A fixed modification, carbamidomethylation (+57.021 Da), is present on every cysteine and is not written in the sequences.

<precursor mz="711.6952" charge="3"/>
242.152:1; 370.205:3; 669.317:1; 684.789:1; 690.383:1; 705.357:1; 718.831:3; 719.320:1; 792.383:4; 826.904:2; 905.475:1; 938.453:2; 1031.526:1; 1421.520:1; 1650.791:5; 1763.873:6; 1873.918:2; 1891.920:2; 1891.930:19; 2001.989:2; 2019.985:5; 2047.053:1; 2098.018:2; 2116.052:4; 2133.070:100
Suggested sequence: LQQLK[+86.0368]DETGELSSADEKR
Confidence in the match: possible, 40%
Runners-up: none
Annotated peaks: 705.357 [y6], 792.383 [y7], 905.475 [y8], 718.831 [y13++], 1650.791 [y14], 1763.873 [y15], 1891.920 [y16], 2019.985 [y17], 242.152 [b2], 370.205 [b3], 1873.918 [y16-H2O], 2001.989 [y17-H2O], 2133.070 [p]

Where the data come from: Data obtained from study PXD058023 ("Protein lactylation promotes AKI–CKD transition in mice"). In terms of species, the sample is from Mus musculus. Recorded for this sample: material: kidney. Proteins were subjected to digestion with trypsin. Source instrument: timsTOF Pro. Fragment peaks have been charge-reduced to 1+ wherever their charge could be determined.